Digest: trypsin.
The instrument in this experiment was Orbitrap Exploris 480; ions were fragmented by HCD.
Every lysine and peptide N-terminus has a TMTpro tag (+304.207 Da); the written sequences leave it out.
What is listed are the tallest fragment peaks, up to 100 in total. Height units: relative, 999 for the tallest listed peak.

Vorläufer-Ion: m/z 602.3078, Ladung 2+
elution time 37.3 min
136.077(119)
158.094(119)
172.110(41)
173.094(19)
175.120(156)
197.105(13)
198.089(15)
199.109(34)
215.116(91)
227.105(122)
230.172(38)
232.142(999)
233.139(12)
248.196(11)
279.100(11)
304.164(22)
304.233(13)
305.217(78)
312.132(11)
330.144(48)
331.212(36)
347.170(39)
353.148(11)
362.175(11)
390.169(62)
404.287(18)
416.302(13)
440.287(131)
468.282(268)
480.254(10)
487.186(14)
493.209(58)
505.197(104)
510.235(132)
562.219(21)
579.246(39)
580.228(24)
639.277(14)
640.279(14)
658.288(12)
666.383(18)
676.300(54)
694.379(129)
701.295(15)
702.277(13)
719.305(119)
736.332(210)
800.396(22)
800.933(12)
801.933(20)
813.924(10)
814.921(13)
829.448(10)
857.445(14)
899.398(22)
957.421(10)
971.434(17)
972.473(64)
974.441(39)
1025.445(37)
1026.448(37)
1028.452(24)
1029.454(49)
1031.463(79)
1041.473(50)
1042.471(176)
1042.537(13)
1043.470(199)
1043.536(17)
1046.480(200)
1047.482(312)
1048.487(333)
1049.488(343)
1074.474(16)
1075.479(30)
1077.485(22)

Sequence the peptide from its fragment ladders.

With a charge of 2+, the precursor at m/z 602.3078 amounts to 1202.601 Da as a neutral molecule.

Starting from water plus a proton (19.018), the y series reads from the C-terminus:
y1 175.120: +156.102 = R
y2 232.142: +57.022 = G
y3 347.170: +115.028 = D
y4 510.235: +163.065 = Y
y5 639.277: +129.042 = E
y6 736.332: +97.055 = P
Taking the last y ion from MH+ leaves 467.28 = Y with the terminal +304.21

b series | from N-terminus | start H+ (1.007):
b1 468.282: +467.275 = Y with the terminal +304.21
b3 694.379: +226.097 = possibly E + P (order not shown)
b4 857.445: +163.066 = Y
b5 972.473: +115.028 = D
Delta (MH+ - H2O - last b): 213.12 = possibly G + R, or N + V (order not shown)

Record: peptide YPEYDGR, matched; mass 1202.589 Da, calculated.

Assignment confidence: 0.99
Peaks accounted for: y2 = 232.142, b1 = 468.282, y6 = 736.332, y1 = 175.120, y4 = 510.235, a1 = 440.287, b3 = 694.379, int PE = 227.105, y6-NH3 = 719.305, immonium Y = 136.077, y1-NH3 = 158.094, int PEYD = 505.197, y2-NH3 = 215.116, whole tag = 305.217, b5 = 972.473, int PEY = 390.169, y4-NH3 = 493.209, y3-NH3 = 330.144, y3 = 347.170, int PE-CO = 199.109, int PEYDG = 562.219, a3 = 666.383, y5 = 639.277, b4 = 857.445, int YD = 279.100, a4 = 829.448